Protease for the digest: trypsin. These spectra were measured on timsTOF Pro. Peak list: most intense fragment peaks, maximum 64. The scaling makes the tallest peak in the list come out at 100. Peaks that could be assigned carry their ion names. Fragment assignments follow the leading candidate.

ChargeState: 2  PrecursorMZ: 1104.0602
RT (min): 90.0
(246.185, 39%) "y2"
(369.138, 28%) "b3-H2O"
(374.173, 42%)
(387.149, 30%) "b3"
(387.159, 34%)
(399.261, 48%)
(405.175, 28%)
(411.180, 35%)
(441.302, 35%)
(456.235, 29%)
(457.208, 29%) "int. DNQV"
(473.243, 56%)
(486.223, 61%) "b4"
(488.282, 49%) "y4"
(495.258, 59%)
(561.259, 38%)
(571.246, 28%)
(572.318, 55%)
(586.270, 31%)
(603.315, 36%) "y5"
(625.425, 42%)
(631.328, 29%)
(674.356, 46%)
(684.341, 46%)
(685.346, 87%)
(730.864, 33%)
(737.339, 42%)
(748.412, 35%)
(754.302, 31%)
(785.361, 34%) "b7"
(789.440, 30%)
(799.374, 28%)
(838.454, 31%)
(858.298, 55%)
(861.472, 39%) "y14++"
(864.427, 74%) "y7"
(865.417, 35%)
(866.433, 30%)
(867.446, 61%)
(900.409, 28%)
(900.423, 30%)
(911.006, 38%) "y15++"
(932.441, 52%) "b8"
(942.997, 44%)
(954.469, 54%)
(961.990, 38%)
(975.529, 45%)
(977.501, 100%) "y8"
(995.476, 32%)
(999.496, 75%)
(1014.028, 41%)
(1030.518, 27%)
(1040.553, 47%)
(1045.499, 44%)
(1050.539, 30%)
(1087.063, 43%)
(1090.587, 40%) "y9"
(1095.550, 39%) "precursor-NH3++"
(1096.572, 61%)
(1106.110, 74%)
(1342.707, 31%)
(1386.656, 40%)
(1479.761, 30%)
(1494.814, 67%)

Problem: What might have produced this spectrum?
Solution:
1. EEQVLDAFK[Carbamidomethyl]ILFNDNQVK (prob. 90%)

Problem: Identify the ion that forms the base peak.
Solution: m/z 977.501 is labelled y8, which refers to the last 8 residues (LFNDNQVK), charge 1+.

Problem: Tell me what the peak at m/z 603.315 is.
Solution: The peak at m/z 603.315 is y5: the last 5 residues (DNQVK), charge 1+.

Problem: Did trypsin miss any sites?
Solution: There are none.